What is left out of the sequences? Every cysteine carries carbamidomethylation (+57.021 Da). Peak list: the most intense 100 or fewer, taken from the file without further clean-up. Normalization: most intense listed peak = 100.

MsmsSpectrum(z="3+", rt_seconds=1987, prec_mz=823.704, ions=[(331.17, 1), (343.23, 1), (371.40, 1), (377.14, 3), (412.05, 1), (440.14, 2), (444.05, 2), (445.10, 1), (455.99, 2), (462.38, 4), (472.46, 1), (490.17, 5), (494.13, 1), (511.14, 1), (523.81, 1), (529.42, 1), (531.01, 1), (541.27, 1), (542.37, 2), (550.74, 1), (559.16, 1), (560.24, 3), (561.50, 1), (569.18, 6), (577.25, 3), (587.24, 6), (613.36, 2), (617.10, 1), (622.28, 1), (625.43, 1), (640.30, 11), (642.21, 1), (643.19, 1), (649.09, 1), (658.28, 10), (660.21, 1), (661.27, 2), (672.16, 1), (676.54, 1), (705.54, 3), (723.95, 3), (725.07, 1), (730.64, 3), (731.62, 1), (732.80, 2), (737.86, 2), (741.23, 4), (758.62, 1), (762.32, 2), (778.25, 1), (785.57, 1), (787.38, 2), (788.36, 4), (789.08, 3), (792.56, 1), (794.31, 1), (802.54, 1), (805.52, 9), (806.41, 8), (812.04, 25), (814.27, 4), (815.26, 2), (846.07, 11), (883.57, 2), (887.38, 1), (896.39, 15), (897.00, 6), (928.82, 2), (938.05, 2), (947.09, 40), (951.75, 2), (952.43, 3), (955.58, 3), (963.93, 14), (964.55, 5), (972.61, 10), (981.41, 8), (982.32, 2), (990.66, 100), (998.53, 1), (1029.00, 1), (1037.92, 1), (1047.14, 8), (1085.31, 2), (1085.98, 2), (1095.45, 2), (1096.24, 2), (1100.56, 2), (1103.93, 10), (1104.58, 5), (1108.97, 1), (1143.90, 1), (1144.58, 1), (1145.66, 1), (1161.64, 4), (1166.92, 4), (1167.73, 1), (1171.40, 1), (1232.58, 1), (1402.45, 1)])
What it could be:
  FDNLSTTDTNQFSDIDNHWAK [confident]
Modifications: none | Monoisotopic mass: 2468.0880 Da | Explained intensity: 49% | Bonds covered: 10 of 20 | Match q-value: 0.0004 | Protein match: Cellulosome-anchoring protein (ancA_4, A0A136WF80) | Observed mass: 2468.090 Da | Order taken from the database: N10-D14, I15-K21
Peaks accounted for: 377.14 b_3; 490.17 b_4; 560.24 b_5-17; 577.25 b_5; 737.86 y_12(2+); 788.36 y_13(2+); 846.07 y_14(2+); 883.57 y_7; 896.39 y_15(2+); 938.05 y_16-18(2+); 947.09 y_16(2+); 981.41 y_8-17 or y_17-18(2+); 990.66 y_17(2+); 1047.14 y_18(2+); 1103.93 y_19(2+); 1161.64 y_20(2+)

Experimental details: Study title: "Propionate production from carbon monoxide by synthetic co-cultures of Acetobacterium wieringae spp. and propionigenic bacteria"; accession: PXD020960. Organisms in this study: Acetobacterium wieringae and Anaerotignum neopropionicum DSM 3847. Experimental condition: strain: Acetobacterium wieringae strain JM + Anaerotignum neopropionicum DSM 3847; material: cell pellet; treatment: carbon monoxide with 20 mM acetate; medium: basal medium with 1 mM formate, 0.1 g/L yeast extract, 20 mM acetate, CO/N2/CO2 (50:30:20) headspace; time: day 15; extract: SDS lysate, in-gel trypsin digest; fraction: gel slice 1. The protein sample was treated with trypsin for digestion. Fragmentation: CID; instrument: LTQ Orbitrap. Fragment tolerance: 0.5 m/z.